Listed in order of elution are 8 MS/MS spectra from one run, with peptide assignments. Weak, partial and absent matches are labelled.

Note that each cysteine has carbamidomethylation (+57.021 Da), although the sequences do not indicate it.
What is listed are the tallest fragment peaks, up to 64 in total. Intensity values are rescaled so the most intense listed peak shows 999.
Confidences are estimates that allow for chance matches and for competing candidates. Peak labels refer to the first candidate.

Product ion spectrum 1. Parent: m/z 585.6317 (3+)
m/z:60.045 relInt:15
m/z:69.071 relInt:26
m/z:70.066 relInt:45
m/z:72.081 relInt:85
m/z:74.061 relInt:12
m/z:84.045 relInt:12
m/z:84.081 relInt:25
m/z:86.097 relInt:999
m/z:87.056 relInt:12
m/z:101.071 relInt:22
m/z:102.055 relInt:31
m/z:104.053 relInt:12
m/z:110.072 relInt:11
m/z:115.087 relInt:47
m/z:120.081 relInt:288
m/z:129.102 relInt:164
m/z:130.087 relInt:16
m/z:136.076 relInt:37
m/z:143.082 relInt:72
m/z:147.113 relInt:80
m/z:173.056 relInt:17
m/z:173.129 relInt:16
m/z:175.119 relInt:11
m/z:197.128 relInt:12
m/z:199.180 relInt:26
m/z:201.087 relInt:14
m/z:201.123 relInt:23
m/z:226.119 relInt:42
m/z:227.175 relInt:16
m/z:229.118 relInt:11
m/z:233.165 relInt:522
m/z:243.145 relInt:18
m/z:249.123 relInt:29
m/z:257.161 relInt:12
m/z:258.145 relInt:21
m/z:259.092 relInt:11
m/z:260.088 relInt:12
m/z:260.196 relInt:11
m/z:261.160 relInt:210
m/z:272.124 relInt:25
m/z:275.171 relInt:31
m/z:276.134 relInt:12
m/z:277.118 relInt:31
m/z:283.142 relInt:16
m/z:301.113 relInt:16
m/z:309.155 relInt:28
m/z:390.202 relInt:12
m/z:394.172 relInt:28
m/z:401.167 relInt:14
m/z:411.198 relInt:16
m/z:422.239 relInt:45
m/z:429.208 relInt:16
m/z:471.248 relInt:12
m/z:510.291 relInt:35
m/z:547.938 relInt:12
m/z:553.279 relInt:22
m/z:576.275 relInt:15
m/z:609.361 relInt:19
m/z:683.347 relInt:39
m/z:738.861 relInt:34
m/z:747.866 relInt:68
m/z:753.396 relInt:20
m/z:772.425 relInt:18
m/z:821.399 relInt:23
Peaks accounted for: 147.113 y(1) +K, 74.061 y(1)^2+, 275.171 y(2) +Q, 422.239 y(3) +F, 553.279 y(4) +M, 753.396 y(6) +SI, 683.347 y(12)^2+, 747.866 y(13)^2+ +E, 821.399 y(14)^2+ +F, 547.938 y(14)^3+, 261.160 b(2) +IF, 390.202 b(3) +E, 129.102 y(1)-18, 130.087 y(1)-17, 257.161 y(2)-18, 258.145 y(2)-17, 738.861 y(13)-18^2+, 233.165 a(2), 173.056 internal GN[Deamidated], 173.129 internal SI-28, 201.123 internal SI, 249.123 internal FE-28, 276.134 internal FQ, 277.118 internal FE, 60.045 Imm-S, 70.066 Imm-P, 84.045 Imm-E-18, 84.081 Imm-K-17, 86.097 Imm-L/I, 87.056 Imm-N, 101.071 Imm-Q, 102.055 Imm-E, 104.053 Imm-M, 120.081 Imm-F
Best match: IFEGN[Deamidated]KPTNSIMFQK [about even]; IFEGNKPTN[Deamidated]SIMFQK [about even]
These differ only in where the modification sits.

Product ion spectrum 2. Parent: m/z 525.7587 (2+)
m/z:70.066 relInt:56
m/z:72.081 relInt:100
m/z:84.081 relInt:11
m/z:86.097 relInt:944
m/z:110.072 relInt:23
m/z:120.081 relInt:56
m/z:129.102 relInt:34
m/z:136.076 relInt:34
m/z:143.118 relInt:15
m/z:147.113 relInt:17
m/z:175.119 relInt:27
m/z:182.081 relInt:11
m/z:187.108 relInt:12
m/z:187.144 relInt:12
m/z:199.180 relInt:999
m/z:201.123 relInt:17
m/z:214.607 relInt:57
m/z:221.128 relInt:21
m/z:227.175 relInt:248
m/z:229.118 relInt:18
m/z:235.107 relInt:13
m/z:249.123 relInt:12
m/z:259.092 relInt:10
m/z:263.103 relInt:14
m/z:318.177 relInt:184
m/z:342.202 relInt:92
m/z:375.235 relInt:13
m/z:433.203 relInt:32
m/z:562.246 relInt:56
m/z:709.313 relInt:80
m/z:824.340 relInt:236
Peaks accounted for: 175.119 y(1) +R, 318.177 y(2) +E[Methyl], 433.203 y(3) +D, 562.246 y(4) +E, 709.313 y(5) +F, 824.340 y(6) +D, 227.175 b(2) +LI, 342.202 b(3) +D, 199.180 a(2), 201.123 internal ID-28, 229.118 internal ID, 235.107 internal DF-28, 259.092 internal DE[Methyl], 263.103 internal DF, 86.097 Imm-L/I, 120.081 Imm-F
Best match: LIDFEDE[Methyl]R [highly likely]
Modified residues: methylation on E7; Formula: C46H71N11O17; Precursor error: -0.1 ppm; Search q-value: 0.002

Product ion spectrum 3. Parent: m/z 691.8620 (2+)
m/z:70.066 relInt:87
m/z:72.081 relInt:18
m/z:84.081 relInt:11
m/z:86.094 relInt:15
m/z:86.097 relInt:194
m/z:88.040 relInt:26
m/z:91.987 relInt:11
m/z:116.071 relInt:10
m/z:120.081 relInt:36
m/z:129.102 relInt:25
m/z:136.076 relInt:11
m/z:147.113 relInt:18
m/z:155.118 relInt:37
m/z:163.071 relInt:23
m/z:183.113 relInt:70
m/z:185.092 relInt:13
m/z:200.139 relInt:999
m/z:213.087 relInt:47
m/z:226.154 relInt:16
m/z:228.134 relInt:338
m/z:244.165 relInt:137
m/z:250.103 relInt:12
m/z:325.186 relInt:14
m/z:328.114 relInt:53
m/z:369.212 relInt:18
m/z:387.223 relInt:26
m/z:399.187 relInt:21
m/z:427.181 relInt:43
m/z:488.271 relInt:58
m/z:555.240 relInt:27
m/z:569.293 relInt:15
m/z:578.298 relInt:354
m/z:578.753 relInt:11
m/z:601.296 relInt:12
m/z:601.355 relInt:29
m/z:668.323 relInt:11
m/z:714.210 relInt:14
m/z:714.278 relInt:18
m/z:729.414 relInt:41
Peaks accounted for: 147.113 y(1) +K, 244.165 y(2) +P, 387.223 y(3) +E[Methyl], 488.271 y(4) +T, 601.355 y(5) +I, 729.414 y(6) +Q, 578.298 y(10)^2+, 228.134 b(2) +NL, 325.186 b(3) +P, 555.240 b(5) +DD, 129.102 y(1)-18, 226.154 y(2)-18, 369.212 y(3)-18, 569.293 y(10)-18^2+, 200.139 a(2), 185.092 internal PD-28, 213.087 internal PD, 328.114 internal PDD, 427.181 internal PDDV, 668.323 internal PDDVQI, 70.066 Imm-P, 72.081 Imm-V, 84.081 Imm-K-17, 86.097 Imm-L/I, 88.040 Imm-D
Best match: NLPDDVQITE[Methyl]PK [highly likely]
Modified residues: methylation on E10; Formula: C60H99N15O22; Precursor error: +0.4 ppm; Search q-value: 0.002

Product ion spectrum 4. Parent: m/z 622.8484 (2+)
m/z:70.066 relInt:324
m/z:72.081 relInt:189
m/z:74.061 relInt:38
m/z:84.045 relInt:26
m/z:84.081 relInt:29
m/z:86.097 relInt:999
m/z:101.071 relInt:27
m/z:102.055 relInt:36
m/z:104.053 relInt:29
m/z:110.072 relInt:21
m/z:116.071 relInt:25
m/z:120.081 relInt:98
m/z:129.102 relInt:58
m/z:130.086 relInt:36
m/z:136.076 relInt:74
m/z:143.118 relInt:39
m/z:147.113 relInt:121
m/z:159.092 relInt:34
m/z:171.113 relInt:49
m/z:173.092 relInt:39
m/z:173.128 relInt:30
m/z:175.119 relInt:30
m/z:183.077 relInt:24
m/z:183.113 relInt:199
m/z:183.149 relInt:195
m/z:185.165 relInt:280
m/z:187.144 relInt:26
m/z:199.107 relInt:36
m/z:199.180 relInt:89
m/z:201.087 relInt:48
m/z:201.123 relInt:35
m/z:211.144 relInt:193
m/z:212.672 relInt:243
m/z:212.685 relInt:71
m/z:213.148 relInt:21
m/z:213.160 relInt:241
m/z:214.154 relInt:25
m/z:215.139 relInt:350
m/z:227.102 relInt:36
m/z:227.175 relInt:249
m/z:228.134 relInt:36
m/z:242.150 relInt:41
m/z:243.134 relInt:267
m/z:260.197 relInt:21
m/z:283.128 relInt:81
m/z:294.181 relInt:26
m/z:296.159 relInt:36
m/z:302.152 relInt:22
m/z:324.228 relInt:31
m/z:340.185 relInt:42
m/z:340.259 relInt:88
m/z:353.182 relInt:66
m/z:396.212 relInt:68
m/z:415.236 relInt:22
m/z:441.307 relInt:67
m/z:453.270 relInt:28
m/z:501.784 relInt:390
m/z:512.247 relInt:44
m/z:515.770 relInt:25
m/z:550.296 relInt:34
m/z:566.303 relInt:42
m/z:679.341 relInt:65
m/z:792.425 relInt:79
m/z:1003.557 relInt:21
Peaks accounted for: -
Best match: unknown

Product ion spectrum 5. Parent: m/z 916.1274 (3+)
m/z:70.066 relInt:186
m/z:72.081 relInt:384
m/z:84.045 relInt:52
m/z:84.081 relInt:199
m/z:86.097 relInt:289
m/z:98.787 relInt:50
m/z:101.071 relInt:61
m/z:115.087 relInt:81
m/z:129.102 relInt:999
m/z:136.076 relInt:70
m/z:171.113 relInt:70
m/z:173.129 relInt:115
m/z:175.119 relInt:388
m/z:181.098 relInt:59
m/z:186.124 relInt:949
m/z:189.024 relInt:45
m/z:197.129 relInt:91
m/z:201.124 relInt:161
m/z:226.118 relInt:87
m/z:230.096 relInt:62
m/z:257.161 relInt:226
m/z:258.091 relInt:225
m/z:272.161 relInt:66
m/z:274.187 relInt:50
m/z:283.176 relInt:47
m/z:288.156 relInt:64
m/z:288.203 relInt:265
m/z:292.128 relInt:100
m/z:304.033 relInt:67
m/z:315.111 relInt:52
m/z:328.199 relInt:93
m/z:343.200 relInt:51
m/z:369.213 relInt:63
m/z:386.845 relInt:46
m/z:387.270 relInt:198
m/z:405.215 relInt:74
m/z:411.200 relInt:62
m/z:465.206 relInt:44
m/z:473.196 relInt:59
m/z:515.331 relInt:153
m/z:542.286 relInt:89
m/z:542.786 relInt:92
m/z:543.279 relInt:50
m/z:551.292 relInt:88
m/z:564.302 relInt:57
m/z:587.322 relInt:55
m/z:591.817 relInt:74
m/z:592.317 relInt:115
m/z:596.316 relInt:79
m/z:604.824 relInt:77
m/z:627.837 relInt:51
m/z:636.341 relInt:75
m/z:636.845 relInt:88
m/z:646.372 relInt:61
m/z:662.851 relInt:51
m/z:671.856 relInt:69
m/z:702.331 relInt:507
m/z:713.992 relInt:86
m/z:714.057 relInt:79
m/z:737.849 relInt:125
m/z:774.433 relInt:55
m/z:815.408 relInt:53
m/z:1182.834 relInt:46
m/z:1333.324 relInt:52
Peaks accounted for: 175.119 y(1) +R, 288.203 y(2) +L, 387.270 y(3) +V, 515.331 y(4) +Q, 646.372 y(5) +M, 774.433 y(6) +Q, 702.331 y(11)^2+, 737.849 y(12)^2+ +A, 186.124 b(2) +GK, 283.176 b(3) +P, 596.316 b(6) +QGQ, 551.292 b(10)^2+, 636.341 b(12)^2+ +VA, 671.856 b(13)^2+ +A, 226.118 b(5)-17^2+, 542.286 b(10)-18^2+, 591.817 b(11)-18^2+, 662.851 b(13)-18^2+, 171.113 internal VA, 173.129 internal TV-28, 201.124 internal TV, 230.096 internal PC-28, 258.091 internal PC, 272.161 internal TVA, 292.128 internal QY, 315.111 internal PCG, 343.200 internal QLT, 405.215 internal YQL, 411.200 internal PQGQ, 70.066 Imm-P, 72.081 Imm-V, 84.045 Imm-E-18, 84.081 Imm-K-17, 86.097 Imm-L/I, 101.071 Imm-Q, 136.076 Imm-Y, 542.786 b(10)-18^2+ isotope, 592.317 b(11)-18^2+ isotope, 636.845 b(12)^2+ isotope
Best match: GKPQGQYQLTVAAPCGWEQMQVLR picked at isotope +1 [almost certain]
Modified residues: only the fixed ones; Formula: C120H189N35O35S2; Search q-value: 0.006

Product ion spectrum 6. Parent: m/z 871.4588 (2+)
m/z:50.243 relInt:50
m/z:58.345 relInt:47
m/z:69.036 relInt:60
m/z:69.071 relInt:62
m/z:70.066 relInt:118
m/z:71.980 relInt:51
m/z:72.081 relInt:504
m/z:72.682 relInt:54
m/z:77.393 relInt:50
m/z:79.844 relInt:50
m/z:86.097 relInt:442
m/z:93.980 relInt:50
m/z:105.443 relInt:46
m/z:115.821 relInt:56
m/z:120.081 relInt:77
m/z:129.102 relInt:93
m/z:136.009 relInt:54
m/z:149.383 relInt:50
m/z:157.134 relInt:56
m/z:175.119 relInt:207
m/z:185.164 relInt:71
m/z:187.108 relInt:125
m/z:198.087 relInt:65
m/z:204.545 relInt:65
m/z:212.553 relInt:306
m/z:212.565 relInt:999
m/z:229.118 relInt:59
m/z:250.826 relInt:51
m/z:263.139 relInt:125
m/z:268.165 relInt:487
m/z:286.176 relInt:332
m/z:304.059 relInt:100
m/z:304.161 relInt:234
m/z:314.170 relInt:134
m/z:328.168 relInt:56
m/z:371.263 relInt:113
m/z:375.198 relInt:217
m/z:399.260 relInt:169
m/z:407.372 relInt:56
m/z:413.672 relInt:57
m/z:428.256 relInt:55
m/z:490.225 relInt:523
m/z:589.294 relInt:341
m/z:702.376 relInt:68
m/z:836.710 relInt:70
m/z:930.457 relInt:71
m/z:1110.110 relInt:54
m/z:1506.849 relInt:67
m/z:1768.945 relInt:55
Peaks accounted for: 175.119 y(1) +R, 304.161 y(2) +E, 375.198 y(3) +A, 490.225 y(4) +N[Deamidated], 589.294 y(5) +V, 702.376 y(6) +I, 930.457 y(8) +NN, 187.108 b(2) +VS, 286.176 b(3) +V, 399.260 b(4) +L, 268.165 b(3)-18, 371.263 a(4), 72.081 Imm-V, 86.097 Imm-L/I
Best match: VSVLNDALNNIVN[Deamidated]AER [almost certain]
Modified residues: deamidation on N13; Formula: C73H124N22O27; Precursor error: +1.4 ppm; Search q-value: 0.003

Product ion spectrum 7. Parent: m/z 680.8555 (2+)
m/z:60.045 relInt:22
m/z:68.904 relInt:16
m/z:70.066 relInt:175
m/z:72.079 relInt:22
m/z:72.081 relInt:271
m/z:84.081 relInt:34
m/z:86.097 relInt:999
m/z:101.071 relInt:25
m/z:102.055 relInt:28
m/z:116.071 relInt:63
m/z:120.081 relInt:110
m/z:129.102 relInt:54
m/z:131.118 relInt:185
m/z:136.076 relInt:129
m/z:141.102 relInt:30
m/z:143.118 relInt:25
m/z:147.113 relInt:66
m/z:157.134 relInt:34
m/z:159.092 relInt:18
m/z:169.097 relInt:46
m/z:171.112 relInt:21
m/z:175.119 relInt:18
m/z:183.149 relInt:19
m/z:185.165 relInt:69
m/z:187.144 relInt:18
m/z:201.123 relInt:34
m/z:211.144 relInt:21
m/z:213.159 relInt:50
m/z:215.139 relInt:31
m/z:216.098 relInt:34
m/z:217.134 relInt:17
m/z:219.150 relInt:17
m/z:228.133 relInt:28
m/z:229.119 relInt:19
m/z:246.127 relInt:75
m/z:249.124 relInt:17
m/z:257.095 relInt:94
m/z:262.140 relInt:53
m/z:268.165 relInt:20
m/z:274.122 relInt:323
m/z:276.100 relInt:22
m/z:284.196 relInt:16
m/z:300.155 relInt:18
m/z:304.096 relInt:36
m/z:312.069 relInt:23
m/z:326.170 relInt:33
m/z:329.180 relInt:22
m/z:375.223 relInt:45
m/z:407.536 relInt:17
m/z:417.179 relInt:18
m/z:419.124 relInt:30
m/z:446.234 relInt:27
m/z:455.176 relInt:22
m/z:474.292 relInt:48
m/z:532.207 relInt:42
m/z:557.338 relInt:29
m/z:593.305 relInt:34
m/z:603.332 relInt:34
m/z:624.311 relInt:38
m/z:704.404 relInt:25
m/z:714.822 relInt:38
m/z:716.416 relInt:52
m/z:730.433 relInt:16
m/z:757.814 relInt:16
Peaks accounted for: 147.113 y(1) +K, 262.140 y(2) +D, 375.223 y(3) +L, 474.292 y(4) +V, 603.332 y(5) +E, 716.416 y(6) +L, 624.311 y(10)^2+, 274.122 b(2) +IC, 417.179 b(3) +E[Methyl], 532.207 b(4) +D, 129.102 y(1)-18, 246.127 a(2), 185.165 internal VL-28, 201.123 internal DI-28, 213.159 internal VL, 229.119 internal DI, 276.100 internal CE[Methyl]-28, 304.096 internal CE[Methyl], 419.124 internal CE[Methyl]D, 72.081 Imm-V, 84.081 Imm-K-17, 86.097 Imm-L/I, 102.055 Imm-E
Best match: ICE[Methyl]DILEVLDK [highly likely]
Modified residues: methylation on E3; Formula: C59H101N13O21S; Precursor error: +0.6 ppm; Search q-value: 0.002

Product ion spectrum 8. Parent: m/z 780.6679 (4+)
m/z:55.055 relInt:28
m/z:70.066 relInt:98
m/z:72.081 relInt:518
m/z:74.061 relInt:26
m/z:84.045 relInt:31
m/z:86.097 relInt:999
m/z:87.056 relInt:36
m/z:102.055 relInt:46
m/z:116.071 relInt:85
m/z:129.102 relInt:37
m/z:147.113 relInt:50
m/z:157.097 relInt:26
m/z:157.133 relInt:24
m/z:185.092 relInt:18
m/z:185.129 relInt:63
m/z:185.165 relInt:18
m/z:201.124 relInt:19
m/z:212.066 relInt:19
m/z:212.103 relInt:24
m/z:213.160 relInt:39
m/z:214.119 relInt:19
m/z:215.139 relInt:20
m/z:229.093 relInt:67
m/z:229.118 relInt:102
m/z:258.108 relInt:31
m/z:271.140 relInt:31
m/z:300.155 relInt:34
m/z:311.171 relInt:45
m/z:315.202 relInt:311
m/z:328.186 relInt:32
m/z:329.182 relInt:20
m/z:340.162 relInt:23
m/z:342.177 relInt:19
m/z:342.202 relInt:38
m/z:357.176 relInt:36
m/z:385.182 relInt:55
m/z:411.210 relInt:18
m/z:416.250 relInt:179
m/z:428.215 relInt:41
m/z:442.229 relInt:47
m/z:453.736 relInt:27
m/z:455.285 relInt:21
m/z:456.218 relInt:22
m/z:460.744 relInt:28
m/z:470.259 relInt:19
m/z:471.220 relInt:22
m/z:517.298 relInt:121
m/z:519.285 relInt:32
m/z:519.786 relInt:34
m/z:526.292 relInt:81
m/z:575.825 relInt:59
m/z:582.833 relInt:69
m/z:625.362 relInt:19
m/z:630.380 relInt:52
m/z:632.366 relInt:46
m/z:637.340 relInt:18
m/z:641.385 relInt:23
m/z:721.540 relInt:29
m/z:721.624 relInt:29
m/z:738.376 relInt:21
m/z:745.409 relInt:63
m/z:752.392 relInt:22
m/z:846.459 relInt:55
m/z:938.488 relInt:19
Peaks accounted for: 147.113 y(1) +K, 74.061 y(1)^2+, 315.202 y(3) +PA, 416.250 y(4) +T, 517.298 y(5) +T, 630.380 y(6) +I, 745.409 y(7) +D, 846.459 y(8) +T, 185.129 b(2) +LA, 328.186 b(3) +E[Methyl], 442.229 b(4) +N, 752.392 b(7) +PNV, 938.488 b(9) +SV, 129.102 y(1)-18, 201.124 y(2)-17, 157.133 a(2), 157.097 internal GV, 185.092 internal PS, 185.165 internal VL-28, 212.103 internal NP, 213.160 internal VL, 214.119 internal NV, 215.139 internal IT, 229.093 internal NN, 229.118 internal VE, 258.108 internal E[Methyl]N, 271.140 internal GVN, 300.155 internal VEA, 311.171 internal PNV, 342.177 internal AGVN, 342.202 internal LVE, 357.176 internal VEAG, 385.182 internal GVNN, 455.285 internal LLVE, 70.066 Imm-P, 72.081 Imm-V, 84.045 Imm-E-18, 86.097 Imm-L/I, 87.056 Imm-N, 102.055 Imm-E
Best match: LAE[Methyl]NPNVSVLLVEAGVNNPSEITDITTPAK [about even]

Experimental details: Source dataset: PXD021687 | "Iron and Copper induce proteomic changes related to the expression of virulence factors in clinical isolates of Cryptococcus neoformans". Sample species: Cryptococcus neoformans VNI. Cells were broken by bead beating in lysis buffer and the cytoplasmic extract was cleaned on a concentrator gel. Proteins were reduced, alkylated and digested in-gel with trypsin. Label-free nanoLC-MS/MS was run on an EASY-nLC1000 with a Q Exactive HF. Sample details: strain: clinical isolate 2807 (VNI); material: cytoplasmic protein extract of yeast cells; medium: minimal medium. Cleaved with trypsin. Acquired on Q Exactive HF.